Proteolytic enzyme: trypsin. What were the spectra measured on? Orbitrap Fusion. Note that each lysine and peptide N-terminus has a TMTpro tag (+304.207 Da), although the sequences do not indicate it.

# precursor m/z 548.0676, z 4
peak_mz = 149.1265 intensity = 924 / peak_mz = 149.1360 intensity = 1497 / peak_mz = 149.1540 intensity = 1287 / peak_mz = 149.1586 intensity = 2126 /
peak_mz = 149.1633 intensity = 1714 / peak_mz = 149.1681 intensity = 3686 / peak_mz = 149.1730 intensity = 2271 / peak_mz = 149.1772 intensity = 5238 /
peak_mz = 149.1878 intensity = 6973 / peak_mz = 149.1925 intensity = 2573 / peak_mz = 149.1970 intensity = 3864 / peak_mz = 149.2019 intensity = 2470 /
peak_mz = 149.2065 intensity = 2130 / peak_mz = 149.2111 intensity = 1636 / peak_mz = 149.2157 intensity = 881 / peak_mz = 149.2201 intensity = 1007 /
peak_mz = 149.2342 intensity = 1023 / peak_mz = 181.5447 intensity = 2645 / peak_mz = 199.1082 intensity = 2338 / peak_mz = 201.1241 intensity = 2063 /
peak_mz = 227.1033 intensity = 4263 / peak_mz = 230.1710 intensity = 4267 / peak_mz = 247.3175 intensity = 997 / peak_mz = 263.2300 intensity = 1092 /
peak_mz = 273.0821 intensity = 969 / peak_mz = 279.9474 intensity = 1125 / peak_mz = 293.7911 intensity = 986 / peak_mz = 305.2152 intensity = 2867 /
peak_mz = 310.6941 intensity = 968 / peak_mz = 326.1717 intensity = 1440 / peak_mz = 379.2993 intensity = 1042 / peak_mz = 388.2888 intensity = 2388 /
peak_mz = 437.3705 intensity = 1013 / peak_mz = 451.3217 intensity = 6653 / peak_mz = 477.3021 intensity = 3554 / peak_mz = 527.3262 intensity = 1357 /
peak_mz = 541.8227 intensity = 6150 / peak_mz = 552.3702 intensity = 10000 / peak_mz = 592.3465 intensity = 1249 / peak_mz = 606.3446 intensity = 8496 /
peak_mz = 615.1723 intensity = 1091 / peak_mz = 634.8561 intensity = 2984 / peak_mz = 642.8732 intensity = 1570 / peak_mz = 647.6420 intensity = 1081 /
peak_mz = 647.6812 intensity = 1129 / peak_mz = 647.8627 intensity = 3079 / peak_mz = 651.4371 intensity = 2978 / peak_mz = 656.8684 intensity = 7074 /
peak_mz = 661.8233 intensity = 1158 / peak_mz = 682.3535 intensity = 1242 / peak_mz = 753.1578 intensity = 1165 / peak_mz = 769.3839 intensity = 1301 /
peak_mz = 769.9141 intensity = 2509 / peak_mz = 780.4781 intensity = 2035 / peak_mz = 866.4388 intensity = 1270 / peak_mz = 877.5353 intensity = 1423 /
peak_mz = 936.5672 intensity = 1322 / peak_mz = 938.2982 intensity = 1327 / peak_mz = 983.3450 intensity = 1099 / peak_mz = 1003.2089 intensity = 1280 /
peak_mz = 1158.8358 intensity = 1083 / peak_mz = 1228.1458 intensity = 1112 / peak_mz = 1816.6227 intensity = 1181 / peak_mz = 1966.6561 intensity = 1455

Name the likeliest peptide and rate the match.
ESKEETPEVTK
Conf.: 0.99
Other possibilities: n/a

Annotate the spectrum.
305.2152,whole tag
326.1717,int PEV
451.3217,y1
477.3021,b3^2+
541.8227,b4^2+
552.3702,y2
606.3446,b5^2+
647.8627,b6-H2O^2+
651.4371,y3
656.8684,b6^2+
769.9141,b8^2+
780.4781,y4
877.5353,y5
936.5672,b3-NH3

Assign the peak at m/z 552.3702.
It is y2 at m/z 552.3702: the last 2 residues (TK), charge 1+.